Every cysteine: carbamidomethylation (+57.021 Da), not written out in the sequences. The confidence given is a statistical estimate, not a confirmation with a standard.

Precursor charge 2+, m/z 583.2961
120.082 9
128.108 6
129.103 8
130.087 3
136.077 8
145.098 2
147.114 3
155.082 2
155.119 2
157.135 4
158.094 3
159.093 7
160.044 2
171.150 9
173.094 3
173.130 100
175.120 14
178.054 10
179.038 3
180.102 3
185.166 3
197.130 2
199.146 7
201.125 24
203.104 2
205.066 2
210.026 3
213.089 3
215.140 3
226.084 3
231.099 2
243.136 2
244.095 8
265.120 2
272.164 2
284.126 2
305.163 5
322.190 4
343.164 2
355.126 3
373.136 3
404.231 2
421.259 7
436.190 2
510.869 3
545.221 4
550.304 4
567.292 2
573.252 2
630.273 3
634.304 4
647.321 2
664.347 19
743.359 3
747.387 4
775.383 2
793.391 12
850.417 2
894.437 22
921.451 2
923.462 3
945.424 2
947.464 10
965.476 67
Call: TVATENEVFR (confident)
Monoisotopic mass: 1164.5775 Da; Error: +0.1 ppm; Backbone bonds with an ion: 8 of 9; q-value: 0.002; Species: Homo sapiens
Annotation: 175.120 = y1 | 322.190 = y2 | 421.259 = y3 | 550.304 = y4 | 664.347 = y5 | 793.391 = y6 | 894.437 = y7 | 965.476 = y8 | 201.125 = b2 | 272.164 = b3 | 158.094 = y1-NH3 | 305.163 = y2-NH3 | 404.231 = y3-NH3 | 647.321 = y5-NH3 | 775.383 = y6-H2O | 947.464 = y8-H2O | 173.130 = a2 | 145.098 = internal AT-CO | 155.082 = internal AT-H2O | 173.094 = internal AT | 203.104 = internal TE-CO | 213.089 = internal TE-H2O | 226.084 = internal EN-H2O | 231.099 = internal TE | 244.095 = internal EN | 343.164 = internal NEV | 355.126 = internal ENE-H2O | 373.136 = internal ENE | 120.082 = imm(F)

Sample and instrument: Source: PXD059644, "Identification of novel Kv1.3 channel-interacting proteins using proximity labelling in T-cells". The sample under study is from Homo sapiens. Sample details: strain: Jurkat clone E6-1; material: cells; medium: RPMI-1640 with 10% FBS. For digestion, trypsin was used. Source instrument: Q Exactive. Fragments with a clear isotope pattern were recalculated as singly charged ions.